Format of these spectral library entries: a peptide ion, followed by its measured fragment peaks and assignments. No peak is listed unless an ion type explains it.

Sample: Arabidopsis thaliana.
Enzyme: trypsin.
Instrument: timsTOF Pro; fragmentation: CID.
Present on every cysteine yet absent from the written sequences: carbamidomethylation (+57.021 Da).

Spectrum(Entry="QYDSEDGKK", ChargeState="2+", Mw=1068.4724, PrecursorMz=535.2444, mz=np.array([264.138,275.107,275.211,292.138,332.228,447.263,462.197,477.165,558.297,576.299,645.334,663.340,720.253,760.345,777.288,778.373,905.378,941.424]), I=np.array([6.29,10.97,3.55,4.16,19.89,21.12,5.79,8.12,16.65,14.82,7.11,39.78,9.84,10.35,6.80,100.00,8.73,17.66]), ann=["a2","b2-NH3","y2","b2","y3","y4","b8^2+","b4-NH3","y5-H2O","y5","y6-H2O","y6","b6-H2O","y7-H2O","b7-H2O","y7","b8-H2O","y8"])
ID confidence: confident, 99%

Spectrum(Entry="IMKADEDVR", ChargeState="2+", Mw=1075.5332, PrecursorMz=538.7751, mz=np.array([217.139,245.133,274.194,389.218,431.149,482.238,518.264,616.271,633.296,704.330,803.375,815.407,832.428,963.468]), I=np.array([2.74,3.85,23.24,9.94,1.78,31.47,12.92,1.88,26.71,89.60,1.69,20.58,100.00,19.15]), ann=["a2","b2","y2","y3","int(ADED)","y8^2+","y4","y5-NH3","y5","y6","b7","y7-NH3","y7","y8"])
ID confidence: confident, 99%